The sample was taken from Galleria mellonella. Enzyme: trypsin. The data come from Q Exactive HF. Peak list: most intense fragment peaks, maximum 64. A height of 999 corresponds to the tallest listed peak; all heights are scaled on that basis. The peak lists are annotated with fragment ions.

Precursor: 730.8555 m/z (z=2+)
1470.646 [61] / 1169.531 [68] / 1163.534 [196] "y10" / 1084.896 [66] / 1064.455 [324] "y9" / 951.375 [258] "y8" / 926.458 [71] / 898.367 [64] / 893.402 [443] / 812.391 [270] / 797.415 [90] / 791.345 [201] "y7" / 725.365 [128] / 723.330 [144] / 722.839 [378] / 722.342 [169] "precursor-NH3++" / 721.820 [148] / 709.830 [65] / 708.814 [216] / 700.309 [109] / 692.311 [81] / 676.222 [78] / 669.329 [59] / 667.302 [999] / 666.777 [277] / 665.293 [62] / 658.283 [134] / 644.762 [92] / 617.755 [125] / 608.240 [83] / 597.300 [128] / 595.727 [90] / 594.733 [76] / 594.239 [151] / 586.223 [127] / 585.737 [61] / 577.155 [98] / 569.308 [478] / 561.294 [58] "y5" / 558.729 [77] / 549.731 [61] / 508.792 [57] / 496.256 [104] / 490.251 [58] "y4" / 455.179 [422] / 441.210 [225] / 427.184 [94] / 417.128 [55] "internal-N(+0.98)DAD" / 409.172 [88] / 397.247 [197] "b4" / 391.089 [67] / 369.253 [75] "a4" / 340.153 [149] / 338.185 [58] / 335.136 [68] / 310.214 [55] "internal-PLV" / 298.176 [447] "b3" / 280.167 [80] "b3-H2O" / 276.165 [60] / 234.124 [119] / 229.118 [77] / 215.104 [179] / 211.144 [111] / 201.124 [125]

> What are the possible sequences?
SPLVIC(+57.02)N(+0.98)DADVEK
Confidence in the match: 95%

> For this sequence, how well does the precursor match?
We calculate m/z 730.8505, so the error is +6.8 ppm.

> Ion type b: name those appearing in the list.
b3 and b4.

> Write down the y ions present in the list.
y4, y5, y7, y8, y9 and y10.

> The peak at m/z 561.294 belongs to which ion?
m/z 561.294 represents y5, namely the last 5 residues (ADVEK), charge 1+.